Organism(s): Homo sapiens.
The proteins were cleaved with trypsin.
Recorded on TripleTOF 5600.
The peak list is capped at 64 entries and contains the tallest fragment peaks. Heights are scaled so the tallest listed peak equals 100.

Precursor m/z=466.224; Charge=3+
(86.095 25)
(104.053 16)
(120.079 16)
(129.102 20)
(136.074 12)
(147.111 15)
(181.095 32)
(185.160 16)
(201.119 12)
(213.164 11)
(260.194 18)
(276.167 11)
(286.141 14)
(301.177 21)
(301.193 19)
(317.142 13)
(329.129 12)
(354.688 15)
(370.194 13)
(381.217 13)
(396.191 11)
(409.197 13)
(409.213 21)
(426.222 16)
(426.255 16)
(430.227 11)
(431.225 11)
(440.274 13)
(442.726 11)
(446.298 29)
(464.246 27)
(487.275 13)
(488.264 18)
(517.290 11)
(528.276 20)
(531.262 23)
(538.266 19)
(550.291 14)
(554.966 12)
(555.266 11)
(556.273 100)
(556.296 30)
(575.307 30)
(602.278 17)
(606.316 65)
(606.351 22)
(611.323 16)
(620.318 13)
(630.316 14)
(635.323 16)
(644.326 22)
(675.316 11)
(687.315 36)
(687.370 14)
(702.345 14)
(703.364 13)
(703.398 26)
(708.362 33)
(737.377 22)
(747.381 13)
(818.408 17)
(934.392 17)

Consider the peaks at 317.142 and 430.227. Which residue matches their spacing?
It works out to 113.085, which fits leucine or isoleucine (L/I) (residue mass 113.084).

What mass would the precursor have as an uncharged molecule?
1395.650 Da; that is (m/z − 1.00728) times 3.

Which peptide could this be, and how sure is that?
{"TSQLGDSPFYPGK": 0.90}

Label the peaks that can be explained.
708.362,y6+
464.246,y4+
86.095,imm L/I
129.102,y1-H2O+
602.278,b6+
120.079,imm F
611.323,y5+
147.111,y1+
354.688,y6++
317.142,b3+
136.074,imm Y
430.227,b4+